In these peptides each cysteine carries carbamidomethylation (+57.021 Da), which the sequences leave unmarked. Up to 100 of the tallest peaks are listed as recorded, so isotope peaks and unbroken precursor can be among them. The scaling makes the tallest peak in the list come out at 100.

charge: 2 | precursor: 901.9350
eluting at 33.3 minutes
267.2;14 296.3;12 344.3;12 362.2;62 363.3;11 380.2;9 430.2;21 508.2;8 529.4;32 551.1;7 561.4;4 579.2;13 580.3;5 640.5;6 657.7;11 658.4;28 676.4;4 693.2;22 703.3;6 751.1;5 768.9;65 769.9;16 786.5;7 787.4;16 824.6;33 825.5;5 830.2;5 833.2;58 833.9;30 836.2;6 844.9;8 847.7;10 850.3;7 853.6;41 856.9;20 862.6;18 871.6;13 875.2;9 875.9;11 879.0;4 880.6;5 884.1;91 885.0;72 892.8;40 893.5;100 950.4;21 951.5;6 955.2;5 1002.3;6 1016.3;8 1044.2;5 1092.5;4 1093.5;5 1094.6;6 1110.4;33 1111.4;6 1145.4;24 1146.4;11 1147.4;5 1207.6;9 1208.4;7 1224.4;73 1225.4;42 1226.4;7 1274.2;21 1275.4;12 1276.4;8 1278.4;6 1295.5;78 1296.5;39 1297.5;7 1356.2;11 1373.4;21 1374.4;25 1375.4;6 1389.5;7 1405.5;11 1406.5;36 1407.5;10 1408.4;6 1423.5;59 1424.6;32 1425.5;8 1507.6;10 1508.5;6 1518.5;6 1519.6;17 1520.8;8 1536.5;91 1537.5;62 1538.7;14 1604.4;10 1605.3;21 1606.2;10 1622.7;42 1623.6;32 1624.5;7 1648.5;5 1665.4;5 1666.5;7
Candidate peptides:
1) HELQANCYEEVK[Label:13C(6)]DR[Label:13C(6)]	very strong
Chemical formula: C62[13C]12H115N23O27S
Calculated mass: 1801.8456 Da
Mass error: +5.5 ppm
Intensity explained: 58%
Cleavages seen: 13 of 13
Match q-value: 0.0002
Species: Mus musculus
Measured neutral mass: 1801.855 Da
Residues whose order the peaks leave open: none
Fragment matches:
b2: 267.2
y2: 296.3
b3-H2O: 362.2
b3-H2O 13C: 363.3
b3: 380.2
y3: 430.2
b4: 508.2
y4: 529.4
a5: 551.1
b5-H2O: 561.4
b5: 579.2
b5 13C: 580.3
y5: 658.4
b6-NH3: 676.4
b6: 693.2
y12(2+): 768.9
y6: 787.4
y13(2+): 833.2
b7-NH3: 836.2
precursor-H2O(2+): 892.8
y7: 950.4
y7 13C: 951.5
b8: 1016.3
y8-H2O: 1092.5
y8-NH3: 1093.5
y8: 1110.4
y8 13C: 1111.4
b9: 1145.4
b9 13C: 1146.4
y9: 1224.4
y9 13C: 1225.4
y10: 1295.5
y10 13C: 1296.5
b11: 1373.4
y11-H2O: 1405.5
y11: 1423.5
y11 13C: 1424.6
b12: 1507.6
b12 13C: 1508.5
y12-NH3: 1519.6
y12-NH3 13C: 1520.8
y12: 1536.5
y12 13C: 1537.5
b13: 1622.7
b13 13C: 1623.6

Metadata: Sample source (organism): Mus musculus. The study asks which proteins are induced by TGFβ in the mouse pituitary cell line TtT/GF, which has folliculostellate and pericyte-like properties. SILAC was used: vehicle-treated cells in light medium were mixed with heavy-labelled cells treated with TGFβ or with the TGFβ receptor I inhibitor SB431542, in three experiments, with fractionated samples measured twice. Sample conditions: strain: TtT/GF; material: cultured cells; silac mix: vehicle (light) and SB431542 TGFβ receptor I inhibitor (heavy); fraction: fraction 4. The peptides result from digestion with trypsin. Which instrument? LTQ Orbitrap. Fragment tolerance: 0.5 m/z.